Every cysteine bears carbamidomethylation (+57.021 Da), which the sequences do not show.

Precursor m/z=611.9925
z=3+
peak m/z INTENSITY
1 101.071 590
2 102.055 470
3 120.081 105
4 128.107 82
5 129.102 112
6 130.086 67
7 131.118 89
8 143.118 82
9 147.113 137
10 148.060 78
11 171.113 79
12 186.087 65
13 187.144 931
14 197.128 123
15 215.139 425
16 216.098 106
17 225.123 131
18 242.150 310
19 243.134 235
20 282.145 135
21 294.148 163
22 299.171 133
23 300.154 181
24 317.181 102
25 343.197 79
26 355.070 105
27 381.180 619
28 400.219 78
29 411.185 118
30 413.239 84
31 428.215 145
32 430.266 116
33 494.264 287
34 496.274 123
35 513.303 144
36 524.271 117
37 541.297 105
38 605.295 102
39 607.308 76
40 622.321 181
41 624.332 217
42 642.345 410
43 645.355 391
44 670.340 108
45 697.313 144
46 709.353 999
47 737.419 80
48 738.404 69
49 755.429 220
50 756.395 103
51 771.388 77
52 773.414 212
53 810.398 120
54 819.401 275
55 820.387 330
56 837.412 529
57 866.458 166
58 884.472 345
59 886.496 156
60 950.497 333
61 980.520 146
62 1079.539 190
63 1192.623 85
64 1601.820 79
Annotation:
y1 147.11
y2 294.15
y3 381.18
y4 494.26
y5 622.32
y6 709.35
y7 837.41
y8 950.50
y9 1079.54
y10 1192.62
b2 215.14
b3 343.20
b4 400.22
b5 513.30
b6 642.35
b7 755.43
b8 884.47
y1-18 129.10
y1-17 130.09
y3-64 317.18
y4-64 430.27
y5-17 605.30
y6-64 645.36
y7-64 773.41
y7-18 819.40
y7-17 820.39
y8-64 886.50
y14-18 1601.82
b2-18 197.13
b5-17 496.27
b6-18 624.33
b7-18 737.42
b7-17 738.40
b8-18 866.46
b9-17 980.52
a2 187.14
int(GL-28) 143.12
int(GL) 171.11
int(QG) 186.09
int(QS) 216.10
int(LE-18) 225.12
int(IQ) 242.15
int(LE) 243.13
int(GLE-18) 282.15
int(IQG) 299.17
int(GLE) 300.15
int(GLEI) 413.24
int(QGLE) 428.22
imm. Q 101.07
imm. E 102.06
Hits:
- TIQGLEIELQSQLSM[Oxidation]K: possible
- TLQGLEIELQSQLSM[Oxidation]K: possible
Leucine and isoleucine cannot be told apart here.
Precursor neutral mass: 1832.956 Da

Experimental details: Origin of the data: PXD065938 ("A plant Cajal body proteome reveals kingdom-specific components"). Organism(s): Nicotiana benthamiana. Sample conditions: material: leaf nuclear fractions and isolated Cajal bodies; extract: fluorescence-activated sorted nuclei and particles, crosslink reversed; method: label-free, Orbitrap Exploris 480, top20 HCD; pooled peak list. Digestion enzyme: trypsin. Peaks come from MaxQuant's processed lists, in which most multiply charged fragments are given as 1+.